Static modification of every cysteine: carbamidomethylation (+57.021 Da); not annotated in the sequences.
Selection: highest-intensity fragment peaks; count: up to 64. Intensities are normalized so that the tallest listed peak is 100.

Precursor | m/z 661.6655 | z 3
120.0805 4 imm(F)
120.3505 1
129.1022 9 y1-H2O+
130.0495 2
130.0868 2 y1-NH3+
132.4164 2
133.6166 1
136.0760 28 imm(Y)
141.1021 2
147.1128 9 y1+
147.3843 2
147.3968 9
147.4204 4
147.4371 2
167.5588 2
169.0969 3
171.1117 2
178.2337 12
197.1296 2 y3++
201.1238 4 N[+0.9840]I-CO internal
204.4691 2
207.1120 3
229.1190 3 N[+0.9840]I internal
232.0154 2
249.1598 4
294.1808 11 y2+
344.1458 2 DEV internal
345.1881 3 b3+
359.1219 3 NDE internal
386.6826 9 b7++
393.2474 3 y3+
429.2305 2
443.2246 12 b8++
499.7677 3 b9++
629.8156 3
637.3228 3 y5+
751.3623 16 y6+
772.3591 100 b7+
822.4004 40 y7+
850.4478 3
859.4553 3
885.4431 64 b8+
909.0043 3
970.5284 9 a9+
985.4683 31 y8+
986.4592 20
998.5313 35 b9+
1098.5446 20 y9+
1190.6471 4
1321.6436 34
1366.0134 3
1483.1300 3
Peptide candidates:
* TSRPNTN[+0.9840]ILYANDEVFK, probability 55%
* TSRPN[+0.9840]TNILYANDEVFK, probability 35%
From protein: transketolase (LOC113499721, A0A7E5W6G7)
Species: Trichoplusia ni
Measured neutral mass: 1981.975 Da

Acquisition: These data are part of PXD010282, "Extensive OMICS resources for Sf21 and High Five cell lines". The study covers Spodoptera frugiperda and Trichoplusia ni. Sample details: strain: High Five; material: cells; extract: tryptic peptides, high pH reversed-phase prefractionated; method: MaxQuant Andromeda peak list, HCD FTMS. Cleaved with trypsin. Peaks come from MaxQuant's processed lists, in which most multiply charged fragments are given as 1+.